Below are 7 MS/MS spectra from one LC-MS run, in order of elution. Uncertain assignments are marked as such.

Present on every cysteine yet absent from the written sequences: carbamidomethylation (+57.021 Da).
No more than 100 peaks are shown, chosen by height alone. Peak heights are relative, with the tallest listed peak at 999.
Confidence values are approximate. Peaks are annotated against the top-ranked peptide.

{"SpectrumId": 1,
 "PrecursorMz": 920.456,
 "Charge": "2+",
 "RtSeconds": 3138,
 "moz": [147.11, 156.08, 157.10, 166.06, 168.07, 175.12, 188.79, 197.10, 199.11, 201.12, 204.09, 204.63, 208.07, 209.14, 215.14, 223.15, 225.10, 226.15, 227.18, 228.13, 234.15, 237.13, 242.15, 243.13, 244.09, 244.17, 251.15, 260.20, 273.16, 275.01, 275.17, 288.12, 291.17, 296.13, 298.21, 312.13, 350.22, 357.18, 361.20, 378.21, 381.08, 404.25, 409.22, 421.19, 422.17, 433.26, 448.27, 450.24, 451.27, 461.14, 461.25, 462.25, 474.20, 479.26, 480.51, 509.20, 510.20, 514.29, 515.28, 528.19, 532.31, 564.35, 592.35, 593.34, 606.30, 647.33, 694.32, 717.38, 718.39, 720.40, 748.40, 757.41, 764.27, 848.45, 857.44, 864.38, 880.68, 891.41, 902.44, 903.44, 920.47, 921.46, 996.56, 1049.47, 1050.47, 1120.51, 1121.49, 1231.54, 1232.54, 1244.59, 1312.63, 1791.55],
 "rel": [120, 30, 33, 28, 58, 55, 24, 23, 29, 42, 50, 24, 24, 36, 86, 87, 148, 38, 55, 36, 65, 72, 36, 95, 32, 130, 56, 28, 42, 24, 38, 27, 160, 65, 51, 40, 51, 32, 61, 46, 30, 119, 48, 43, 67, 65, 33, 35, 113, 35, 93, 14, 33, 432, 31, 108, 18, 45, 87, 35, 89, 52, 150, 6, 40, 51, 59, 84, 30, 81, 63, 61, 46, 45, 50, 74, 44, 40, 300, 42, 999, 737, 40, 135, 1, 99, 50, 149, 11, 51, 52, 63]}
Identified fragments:
y1 +K 147.11
y2 +S 234.15
y3 +G 291.17
y4 +I 404.25
y5 +Q 532.31
y6 +N[Deamidated] 647.33
y8 +CG 864.38
y10 +GQ 1049.47
y11 +A 1120.51
b2 +EI 243.13
b4 +VH 479.26
b5 +I 592.35
b6 +Q 720.40
b8 +AG 848.45
y3-H2O 273.16
y5-H2O 514.29
y5-NH3 515.28
y12-NH3 1231.54
b4-H2O 461.25
a2 215.14
a4 451.27
a5 564.35
internal IVH 350.22
internal N[Deamidated]QI 357.18
internal HIQA 450.24
b4-H2O+i 462.25
y10+i 1050.47
y12-NH3+i 1232.54
Best candidate: EIVHIQAGQCGN[Deamidated]QIGSK (high, 98%)
Backbone bonds with an ion: 13 of 16 | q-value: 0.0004

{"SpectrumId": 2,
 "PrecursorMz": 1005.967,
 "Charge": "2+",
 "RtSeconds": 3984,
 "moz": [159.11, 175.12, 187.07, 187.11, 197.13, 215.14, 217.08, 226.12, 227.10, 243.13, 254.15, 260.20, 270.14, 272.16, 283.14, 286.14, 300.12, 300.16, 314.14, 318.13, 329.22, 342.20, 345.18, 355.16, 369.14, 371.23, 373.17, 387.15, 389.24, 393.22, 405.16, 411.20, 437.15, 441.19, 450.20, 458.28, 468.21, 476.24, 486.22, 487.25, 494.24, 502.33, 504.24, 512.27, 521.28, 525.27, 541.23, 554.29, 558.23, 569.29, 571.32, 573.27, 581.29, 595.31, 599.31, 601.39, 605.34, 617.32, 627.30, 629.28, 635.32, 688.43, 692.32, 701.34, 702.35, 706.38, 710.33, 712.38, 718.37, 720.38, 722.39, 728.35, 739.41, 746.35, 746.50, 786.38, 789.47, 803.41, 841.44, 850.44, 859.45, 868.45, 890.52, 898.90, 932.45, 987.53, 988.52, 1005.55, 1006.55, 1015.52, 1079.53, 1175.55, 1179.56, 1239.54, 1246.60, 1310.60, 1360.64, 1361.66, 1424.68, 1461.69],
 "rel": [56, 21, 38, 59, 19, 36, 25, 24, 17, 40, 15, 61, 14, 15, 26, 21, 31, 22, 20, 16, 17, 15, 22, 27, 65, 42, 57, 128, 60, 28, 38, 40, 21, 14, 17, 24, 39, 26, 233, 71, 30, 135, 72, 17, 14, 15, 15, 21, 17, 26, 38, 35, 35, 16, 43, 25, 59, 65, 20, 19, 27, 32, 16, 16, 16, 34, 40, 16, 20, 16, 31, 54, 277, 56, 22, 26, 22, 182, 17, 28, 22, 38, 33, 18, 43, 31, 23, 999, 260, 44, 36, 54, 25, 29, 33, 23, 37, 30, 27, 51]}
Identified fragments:
y3 +M[Oxidation]VK 393.22
y4 +Q 521.28
y5 +N 635.32
y7 +PA 803.41
y8 +E 932.45
y9 +F 1079.53
y10 +C 1239.54
y11 +A 1310.60
b2 +SV 187.11
b4 +GE 373.17
b7 +ITN 701.34
y3-CH4SO 329.22
y5-CH4SO 571.32
y7-CH4SO 739.41
y7-NH3 786.38
y9-CH4SO 1015.52
y10-CH4SO 1175.55
y11-CH4SO 1246.60
y12-CH4SO 1360.64
y13-CH4SO 1461.69
b3-H2O 226.12
b4-H2O 355.16
b6-H2O 569.29
a4 345.18
Best candidate: SVGEITNACFEPANQM[Oxidation]VK (high, 99%)
Backbone bonds with an ion: 10 of 17 | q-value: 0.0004 | Specificity: one end was not made by the enzyme

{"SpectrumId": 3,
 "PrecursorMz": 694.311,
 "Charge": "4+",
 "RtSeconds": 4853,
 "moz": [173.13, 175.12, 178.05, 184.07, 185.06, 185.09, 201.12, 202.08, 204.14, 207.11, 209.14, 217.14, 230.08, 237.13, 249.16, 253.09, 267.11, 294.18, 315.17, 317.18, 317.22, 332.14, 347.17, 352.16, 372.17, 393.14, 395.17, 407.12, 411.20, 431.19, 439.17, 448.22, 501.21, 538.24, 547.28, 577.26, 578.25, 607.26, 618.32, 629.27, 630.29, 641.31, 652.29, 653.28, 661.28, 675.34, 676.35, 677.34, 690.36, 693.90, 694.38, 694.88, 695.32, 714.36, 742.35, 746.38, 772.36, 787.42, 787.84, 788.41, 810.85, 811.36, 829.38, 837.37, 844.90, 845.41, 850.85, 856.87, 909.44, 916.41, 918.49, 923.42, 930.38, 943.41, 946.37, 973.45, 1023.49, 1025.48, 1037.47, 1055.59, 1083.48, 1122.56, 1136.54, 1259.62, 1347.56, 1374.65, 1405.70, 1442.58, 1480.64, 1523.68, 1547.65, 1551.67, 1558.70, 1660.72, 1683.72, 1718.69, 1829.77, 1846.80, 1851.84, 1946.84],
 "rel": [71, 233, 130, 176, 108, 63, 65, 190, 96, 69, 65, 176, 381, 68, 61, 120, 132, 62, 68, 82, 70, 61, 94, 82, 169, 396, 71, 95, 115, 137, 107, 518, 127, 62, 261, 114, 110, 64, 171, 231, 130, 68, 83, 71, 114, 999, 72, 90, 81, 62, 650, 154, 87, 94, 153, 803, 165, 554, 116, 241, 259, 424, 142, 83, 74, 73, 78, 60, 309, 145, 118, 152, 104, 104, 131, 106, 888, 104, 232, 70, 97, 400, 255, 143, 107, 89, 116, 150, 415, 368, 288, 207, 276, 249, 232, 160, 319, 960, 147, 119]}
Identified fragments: none
Best candidate: not identified

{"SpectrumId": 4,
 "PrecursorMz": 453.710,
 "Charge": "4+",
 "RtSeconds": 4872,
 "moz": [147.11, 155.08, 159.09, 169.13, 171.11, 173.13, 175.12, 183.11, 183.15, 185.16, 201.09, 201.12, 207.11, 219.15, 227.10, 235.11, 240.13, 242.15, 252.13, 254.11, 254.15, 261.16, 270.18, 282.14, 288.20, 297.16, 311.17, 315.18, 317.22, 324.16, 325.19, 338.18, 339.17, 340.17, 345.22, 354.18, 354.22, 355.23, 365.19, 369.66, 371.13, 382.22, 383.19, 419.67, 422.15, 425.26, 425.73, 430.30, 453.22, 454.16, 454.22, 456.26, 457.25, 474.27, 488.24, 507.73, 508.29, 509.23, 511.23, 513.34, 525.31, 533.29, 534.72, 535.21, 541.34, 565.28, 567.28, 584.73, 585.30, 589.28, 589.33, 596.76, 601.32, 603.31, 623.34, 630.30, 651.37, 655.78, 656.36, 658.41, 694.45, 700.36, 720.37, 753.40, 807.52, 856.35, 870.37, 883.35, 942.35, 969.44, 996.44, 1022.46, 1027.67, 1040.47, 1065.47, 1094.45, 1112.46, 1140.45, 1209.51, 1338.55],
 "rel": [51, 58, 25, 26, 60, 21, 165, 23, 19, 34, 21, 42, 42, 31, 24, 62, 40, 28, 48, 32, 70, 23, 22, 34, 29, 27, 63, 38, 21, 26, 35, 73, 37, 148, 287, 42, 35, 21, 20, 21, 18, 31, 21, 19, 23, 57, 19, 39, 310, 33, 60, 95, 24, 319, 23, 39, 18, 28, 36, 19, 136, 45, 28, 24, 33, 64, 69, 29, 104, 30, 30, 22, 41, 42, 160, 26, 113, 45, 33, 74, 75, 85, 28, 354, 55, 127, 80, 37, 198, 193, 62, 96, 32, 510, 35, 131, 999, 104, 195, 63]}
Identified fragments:
y1 +R 175.12
y2 +I 288.20
y3 +G 345.22
y4 +E 474.27
y5 +E 603.31
y6 +P 700.36
b2 +GL 171.11
b3 +V 270.18
b10 1112.46
b11 +P 1209.51
b12 +E 1338.55
y4-H2O 456.26
y5-H2O 585.30
b10-H2O 1094.45
Best candidate: GLVCETSVLDPEEGIR and a calcium ion in place of two protons (+37.947 Da), position not fixed by the fragments (fairly high, 90%)

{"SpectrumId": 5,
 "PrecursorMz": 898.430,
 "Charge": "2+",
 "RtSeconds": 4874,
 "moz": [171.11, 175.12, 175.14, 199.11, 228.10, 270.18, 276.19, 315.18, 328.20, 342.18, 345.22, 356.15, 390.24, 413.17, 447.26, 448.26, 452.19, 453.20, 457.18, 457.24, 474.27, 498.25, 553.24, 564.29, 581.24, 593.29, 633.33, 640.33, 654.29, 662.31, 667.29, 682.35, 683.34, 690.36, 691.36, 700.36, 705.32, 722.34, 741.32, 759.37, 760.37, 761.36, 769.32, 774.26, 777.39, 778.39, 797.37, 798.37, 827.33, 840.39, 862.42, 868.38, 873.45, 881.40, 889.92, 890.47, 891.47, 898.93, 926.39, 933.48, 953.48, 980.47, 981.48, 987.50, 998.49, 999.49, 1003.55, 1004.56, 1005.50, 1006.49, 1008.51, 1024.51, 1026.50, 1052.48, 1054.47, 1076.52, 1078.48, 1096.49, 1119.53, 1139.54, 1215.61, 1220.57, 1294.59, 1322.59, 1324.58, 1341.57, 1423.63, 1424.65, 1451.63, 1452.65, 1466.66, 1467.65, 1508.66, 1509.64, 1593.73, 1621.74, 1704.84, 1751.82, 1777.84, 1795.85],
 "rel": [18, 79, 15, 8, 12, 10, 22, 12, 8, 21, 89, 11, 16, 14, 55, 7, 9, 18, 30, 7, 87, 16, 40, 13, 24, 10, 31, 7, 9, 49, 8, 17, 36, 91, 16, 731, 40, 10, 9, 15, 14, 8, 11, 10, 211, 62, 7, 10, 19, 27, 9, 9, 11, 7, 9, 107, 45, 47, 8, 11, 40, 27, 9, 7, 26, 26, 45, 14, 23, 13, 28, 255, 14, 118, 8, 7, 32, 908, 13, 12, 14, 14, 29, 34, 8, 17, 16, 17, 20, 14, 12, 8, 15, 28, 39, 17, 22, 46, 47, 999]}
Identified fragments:
y1 +R 175.12
y3 +GI 345.22
y4 +E 474.27
y6 +PE 700.36
y11 1215.61
b2 +GL 171.11
b3 +V 270.18
b5 +CE[Cation:Na] 581.24
b7 +TS 769.32
b8 +V 868.38
b10 +LD 1096.49
b12 +PE 1322.59
b13 +E 1451.63
b14 +G 1508.66
b15 +I 1621.74
y3-NH3 328.20
y4-NH3 457.24
y6-H2O 682.35
y6-NH3 683.34
y7-H2O 797.37
y7-NH3 798.37
y13-NH3 1509.64
b10-H2O 1078.48
a5 553.24
a7 741.32
a8 840.39
a12 1294.59
a13 1423.63
a15 1593.73
precursor 1795.85
internal PEE 356.15
internal PEEG 413.17
a13+i 1424.65
Best candidate: GLVCETSVLDPEEGIR with a sodium ion in place of a proton (+21.982 Da) (unlocalised) (fairly high, 90%)

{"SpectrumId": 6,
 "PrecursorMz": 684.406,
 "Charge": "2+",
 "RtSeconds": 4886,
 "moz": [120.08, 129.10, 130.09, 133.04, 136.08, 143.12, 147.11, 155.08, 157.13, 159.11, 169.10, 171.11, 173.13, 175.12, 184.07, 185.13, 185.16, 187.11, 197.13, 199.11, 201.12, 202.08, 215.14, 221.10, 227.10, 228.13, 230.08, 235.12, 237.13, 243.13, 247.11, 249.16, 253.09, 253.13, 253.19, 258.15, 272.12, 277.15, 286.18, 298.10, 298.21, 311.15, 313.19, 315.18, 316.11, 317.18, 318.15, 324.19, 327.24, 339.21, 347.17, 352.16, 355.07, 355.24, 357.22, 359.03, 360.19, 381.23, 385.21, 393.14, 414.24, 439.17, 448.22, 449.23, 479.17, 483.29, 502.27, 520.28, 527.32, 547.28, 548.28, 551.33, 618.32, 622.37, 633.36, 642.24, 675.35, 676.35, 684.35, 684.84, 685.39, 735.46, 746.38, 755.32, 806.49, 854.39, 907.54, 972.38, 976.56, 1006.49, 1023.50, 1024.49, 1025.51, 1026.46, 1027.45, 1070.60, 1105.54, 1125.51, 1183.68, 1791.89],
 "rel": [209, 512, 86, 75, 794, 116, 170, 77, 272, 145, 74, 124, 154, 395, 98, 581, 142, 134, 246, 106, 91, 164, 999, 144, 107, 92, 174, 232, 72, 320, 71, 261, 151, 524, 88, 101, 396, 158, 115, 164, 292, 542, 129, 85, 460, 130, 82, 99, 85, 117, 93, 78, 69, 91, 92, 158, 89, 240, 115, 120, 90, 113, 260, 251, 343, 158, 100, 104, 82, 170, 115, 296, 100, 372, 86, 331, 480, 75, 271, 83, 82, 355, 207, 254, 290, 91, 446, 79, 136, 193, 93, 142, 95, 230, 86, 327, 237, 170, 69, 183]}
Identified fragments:
y2 +PH 253.13
y3 +K 381.23
y5 +GI 551.33
y6 +A 622.37
y7 +L 735.46
y8 +A 806.49
y9 +T 907.54
y10 +Y 1070.60
y11 +L 1183.68
b2 +LA 185.13
b3 +L 298.21
b6 +YTA 633.36
y2-H2O 235.12
a2 157.13
internal TAL 286.18
internal ALAG 313.19
internal LAGI 355.24
internal TALA 357.22
imm Y 136.08
Best candidate: LALYTALAGIKPH (high, 99%)
Backbone bonds with an ion: 9 of 12 | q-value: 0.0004 | Specificity: one end was not made by the enzyme

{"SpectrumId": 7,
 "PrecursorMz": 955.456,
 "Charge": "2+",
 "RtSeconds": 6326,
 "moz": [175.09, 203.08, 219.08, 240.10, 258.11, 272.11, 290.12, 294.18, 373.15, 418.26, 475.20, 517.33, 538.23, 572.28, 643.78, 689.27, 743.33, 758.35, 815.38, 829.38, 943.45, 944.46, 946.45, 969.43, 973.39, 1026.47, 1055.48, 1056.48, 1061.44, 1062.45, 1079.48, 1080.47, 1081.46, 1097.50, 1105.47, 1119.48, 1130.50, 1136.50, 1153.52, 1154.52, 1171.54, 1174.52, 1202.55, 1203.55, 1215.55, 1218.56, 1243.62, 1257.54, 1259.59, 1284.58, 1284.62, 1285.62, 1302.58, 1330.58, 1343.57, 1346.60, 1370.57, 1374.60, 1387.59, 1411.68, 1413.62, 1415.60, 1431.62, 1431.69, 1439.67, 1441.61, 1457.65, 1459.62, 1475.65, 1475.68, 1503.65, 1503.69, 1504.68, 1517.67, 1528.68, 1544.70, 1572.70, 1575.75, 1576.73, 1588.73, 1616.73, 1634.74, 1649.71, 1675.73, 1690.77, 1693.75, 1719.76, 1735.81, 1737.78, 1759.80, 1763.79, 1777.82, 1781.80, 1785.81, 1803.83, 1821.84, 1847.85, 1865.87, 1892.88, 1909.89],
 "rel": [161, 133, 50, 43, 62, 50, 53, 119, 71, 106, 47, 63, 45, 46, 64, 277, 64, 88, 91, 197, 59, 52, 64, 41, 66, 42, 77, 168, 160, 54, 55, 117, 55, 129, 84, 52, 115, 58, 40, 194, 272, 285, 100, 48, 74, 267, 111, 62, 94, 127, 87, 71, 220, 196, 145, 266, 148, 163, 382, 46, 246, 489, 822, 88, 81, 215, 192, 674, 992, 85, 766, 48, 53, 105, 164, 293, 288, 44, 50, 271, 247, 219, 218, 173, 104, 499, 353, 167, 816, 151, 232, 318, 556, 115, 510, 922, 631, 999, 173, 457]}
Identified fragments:
y2 +FK 294.18
y11 1259.59
b2 +MA 203.08
b3 +S 290.12
b5 +TF 538.23
b14 1503.65
b15 +L 1616.73
b16 +F 1763.79
b3-H2O 272.11
b4-H2O 373.15
a2 175.09
a14 1475.65
a15 1588.73
a16 1735.81
precursor-H2O^2 946.45
precursor 1909.89
Best candidate: MASTFIGNTTAIQELFK plus a calcium ion in place of two protons (+37.947 Da), site not determined (low, 40%)

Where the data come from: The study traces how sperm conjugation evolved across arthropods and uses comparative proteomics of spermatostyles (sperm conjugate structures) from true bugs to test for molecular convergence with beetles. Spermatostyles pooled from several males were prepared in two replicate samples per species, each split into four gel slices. The sample: organism: Cuerna striata; material: spermatostyles (pooled from several males); extract: SDS-PAGE gel slice, in-gel tryptic digest; fraction: gel slice 3. For digestion, trypsin was used. MS/MS acquired on Orbitrap Fusion Lumos.